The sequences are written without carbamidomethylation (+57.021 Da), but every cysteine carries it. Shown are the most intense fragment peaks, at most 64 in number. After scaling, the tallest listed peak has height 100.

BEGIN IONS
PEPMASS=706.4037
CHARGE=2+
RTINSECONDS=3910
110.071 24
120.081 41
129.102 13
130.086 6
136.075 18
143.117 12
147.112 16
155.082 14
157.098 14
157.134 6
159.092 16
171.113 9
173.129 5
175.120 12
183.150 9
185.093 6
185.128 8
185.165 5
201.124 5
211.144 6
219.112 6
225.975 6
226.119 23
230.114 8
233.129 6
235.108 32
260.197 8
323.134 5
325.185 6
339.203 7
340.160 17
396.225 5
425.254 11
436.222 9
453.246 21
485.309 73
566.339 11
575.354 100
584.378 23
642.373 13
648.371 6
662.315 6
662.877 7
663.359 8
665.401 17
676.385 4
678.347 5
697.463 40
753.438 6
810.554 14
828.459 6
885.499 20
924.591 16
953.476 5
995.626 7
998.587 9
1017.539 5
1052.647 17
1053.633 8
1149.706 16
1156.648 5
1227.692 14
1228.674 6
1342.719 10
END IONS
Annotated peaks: 120.081 F immonium, 129.102 y1-H2O, 130.086 y1-NH3, 147.112 y1, 155.082 int. PG, 226.119 int. PQ, 235.108 a2, 260.197 y2, 325.185 int. VPQ, 339.203 int. PQI, 340.160 int. PGAN, 453.246 int. PGANI, 485.309 y4, 575.354 y11^2, 584.378 y5, 697.463 y6, 810.554 y7, 924.591 y8, 995.626 y9, 1052.647 y10, 1149.706 y11
Candidates, best first:
- DFPGANIIVPQIK 99%
PTMs: none | Calculated mass: 1410.7871 Da | Matched intensity: 57% | Cleavages seen: 10 of 12 | Residues whose order the peaks leave open: D1-F2, P10-Q11

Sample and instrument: Sample origin: Scophthalmus maximus. Protease for the digest: trypsin. These are HCD spectra acquired on Q Exactive HF.